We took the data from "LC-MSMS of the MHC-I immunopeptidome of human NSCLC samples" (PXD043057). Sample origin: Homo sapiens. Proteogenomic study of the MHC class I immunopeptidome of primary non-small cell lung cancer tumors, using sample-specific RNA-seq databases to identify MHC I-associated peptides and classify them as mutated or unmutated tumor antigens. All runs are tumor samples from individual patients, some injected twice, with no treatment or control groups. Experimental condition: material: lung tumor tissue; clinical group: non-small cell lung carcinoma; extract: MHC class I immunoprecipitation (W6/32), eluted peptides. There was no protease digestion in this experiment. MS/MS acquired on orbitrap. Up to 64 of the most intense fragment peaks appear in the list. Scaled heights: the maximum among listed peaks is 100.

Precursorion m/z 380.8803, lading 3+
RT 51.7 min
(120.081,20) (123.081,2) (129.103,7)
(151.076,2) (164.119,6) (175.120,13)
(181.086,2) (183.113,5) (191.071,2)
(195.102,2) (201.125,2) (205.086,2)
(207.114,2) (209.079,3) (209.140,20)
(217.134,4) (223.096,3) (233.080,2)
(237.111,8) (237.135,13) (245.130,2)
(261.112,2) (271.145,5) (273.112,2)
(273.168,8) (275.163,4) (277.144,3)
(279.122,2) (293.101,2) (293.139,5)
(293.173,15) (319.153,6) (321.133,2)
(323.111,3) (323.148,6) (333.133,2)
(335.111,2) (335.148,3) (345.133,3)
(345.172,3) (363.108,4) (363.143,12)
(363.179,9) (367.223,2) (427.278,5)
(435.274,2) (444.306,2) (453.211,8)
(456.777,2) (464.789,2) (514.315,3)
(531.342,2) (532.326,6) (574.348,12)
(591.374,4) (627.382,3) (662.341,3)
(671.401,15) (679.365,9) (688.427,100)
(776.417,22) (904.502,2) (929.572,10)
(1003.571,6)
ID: HVTDPFIRR
Match confidence: 0.99
Elemental formula: C51H81N17O13
Theoretical neutral mass: 1139.6200 Da
Precursor error: -0.8 ppm
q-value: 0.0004
Source protein: WD and tetratricopeptide repeats protein 1 (WDTC1, Q8N5D0)
Location: 28-36
Measured neutral mass: 1139.619 Da
Order not shown by the fragments: T3-D4, I7-R8
Fragment assignments: [(175.120, "y1"), (444.306, "y3"), (591.374, "y4"), (688.427, "y5"), (904.502, "y7"), (1003.571, "y8"), (237.135, "b2"), (453.211, "b4"), (427.278, "y3-NH3"), (574.348, "y4-NH3"), (671.401, "y5-NH3"), (209.140, "a2"), (183.113, "internal VT-H2O"), (201.125, "internal VT"), (217.134, "internal PF-CO"), (245.130, "internal PF"), (514.315, "internal PFIR"), (120.081, "Imm-F")]